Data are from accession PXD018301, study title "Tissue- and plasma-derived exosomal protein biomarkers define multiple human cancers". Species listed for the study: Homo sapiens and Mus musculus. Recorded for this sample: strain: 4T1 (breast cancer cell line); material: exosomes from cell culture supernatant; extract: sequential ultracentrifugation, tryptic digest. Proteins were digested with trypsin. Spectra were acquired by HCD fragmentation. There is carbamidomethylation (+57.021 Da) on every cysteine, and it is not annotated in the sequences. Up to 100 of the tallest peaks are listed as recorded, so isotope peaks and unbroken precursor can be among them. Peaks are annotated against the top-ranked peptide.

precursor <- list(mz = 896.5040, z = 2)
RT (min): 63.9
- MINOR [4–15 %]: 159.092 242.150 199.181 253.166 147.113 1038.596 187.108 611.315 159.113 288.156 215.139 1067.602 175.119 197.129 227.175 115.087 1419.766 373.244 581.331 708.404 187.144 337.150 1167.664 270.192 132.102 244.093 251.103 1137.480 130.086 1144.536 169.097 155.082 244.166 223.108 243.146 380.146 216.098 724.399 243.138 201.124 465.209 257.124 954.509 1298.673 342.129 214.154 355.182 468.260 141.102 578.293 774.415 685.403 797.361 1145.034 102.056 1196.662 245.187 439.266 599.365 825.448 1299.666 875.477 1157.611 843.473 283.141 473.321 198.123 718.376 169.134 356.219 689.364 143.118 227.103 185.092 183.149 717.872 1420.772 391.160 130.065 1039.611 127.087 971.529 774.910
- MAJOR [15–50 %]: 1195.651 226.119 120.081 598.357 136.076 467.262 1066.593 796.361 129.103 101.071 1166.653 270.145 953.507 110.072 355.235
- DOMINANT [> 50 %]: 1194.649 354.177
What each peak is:
mz,ion
101.071,imm Q
102.056,imm E
132.102,y1
227.175,y2-H2O
245.187,y2
253.166,b2-NH3
270.192,b2
342.129,PED internal
354.177,QPQ internal
355.182,QPQ internal isotope
355.235,y3-H2O
356.219,y3-NH3
373.244,y3
467.262,QIQP internal
581.331,y5-NH3
598.357,y5
599.365,y5 isotope
611.315,b5
724.399,b6
774.415,b13++
774.910,b13++ isotope
825.448,b7
953.507,b8
954.509,b8 isotope
1038.596,a9
1066.593,b9
1067.602,b9 isotope
1166.653,a10
1167.664,a10 isotope
1194.649,b10
1195.651,b10 isotope
1196.662,b10 2nd isotope
1419.766,b12
1420.772,b12 isotope
Matches:
* LRPEDITQIQPQQLL [almost certain, 99%]
Modified residues: none | Molecular formula: C79H134N22O25 | Precursor error: +2.5 ppm | Explained intensity: 47% | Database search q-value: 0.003 | Protein: Integrin beta-1 (Itgb1, P09055) | Protein positions: 106-120 | Species: Mus musculus | Neutral mass: 1790.993 Da | Specificity: one end was not made by the enzyme